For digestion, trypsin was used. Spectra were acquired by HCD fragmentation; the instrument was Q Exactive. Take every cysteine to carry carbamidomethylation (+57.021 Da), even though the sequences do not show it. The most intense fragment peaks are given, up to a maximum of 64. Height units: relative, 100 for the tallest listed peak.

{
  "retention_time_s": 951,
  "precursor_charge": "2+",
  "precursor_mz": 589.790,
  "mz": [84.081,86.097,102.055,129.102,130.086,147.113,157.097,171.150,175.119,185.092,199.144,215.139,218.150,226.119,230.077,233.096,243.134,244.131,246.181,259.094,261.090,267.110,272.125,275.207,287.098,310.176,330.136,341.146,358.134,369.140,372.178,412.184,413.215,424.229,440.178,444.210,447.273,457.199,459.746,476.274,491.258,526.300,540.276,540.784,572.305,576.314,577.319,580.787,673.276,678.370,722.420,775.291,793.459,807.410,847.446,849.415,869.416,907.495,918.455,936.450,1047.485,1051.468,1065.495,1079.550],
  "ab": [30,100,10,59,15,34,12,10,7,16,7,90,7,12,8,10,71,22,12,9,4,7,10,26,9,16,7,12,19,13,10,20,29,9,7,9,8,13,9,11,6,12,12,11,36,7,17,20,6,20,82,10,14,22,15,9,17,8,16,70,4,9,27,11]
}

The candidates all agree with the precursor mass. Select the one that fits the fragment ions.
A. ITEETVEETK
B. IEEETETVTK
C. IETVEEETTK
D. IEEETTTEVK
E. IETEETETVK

Answer D: IEEETTTEVK. Match counts for b and y ions: 3 for A, 8 for B, 4 for C, 10 for D and 7 for E.

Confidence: 90%
Assignments: 147.113: y1; 246.181: y2; 476.274: y4; 577.319: y5; 678.370: y6; 807.410: y7; 936.450: y8; 1065.495: y9; 243.134: b2; 372.178: b3; 129.102: y1-H2O; 130.086: y1-NH3; 1047.485: y9-H2O; 215.139: a2; 580.787: prec-H2O++; 259.094: EE internal; 84.081: imm K-NH3; 86.097: imm L/I; 102.055: imm E
Likely also present: VGDNAPVIHEK, charge 2, m/z 589.81; its peaks: 157.097: b2; 272.125: b3; 413.215: y3; 526.300: y4; 722.420: y6; 793.459: y7; 907.495: y8; 1079.550: y10